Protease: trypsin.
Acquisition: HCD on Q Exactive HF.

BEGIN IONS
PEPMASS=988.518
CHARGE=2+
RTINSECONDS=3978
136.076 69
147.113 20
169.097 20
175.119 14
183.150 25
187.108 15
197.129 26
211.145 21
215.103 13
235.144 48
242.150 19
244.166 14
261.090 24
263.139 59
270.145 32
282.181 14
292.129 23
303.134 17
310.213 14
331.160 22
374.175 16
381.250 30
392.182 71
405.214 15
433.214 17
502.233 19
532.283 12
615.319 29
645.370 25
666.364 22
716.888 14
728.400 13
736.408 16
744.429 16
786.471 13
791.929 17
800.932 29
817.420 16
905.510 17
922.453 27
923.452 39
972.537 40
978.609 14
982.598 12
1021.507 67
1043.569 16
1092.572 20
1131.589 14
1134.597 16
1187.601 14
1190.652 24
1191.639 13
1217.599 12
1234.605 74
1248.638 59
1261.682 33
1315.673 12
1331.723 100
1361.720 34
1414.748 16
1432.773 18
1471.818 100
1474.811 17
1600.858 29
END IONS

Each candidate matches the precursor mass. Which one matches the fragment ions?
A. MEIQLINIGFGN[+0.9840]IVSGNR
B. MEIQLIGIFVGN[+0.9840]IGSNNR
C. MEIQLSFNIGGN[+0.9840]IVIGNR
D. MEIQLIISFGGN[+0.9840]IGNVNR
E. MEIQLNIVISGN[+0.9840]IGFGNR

The answer is A.

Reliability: almost certain, 98%
Ions assigned:
- y1+, 175.119
- b2+, 261.090
- b3+, 374.175
- y4+, 433.214
- b4+, 502.233
- y5+, 532.283
- b5+, 615.319
- y6+, 645.370
- b6+, 728.400
- y8+, 817.420
- y10+, 1021.507
- y11+, 1134.597
- y12+, 1248.638
- y13+, 1361.720
- y14+, 1474.811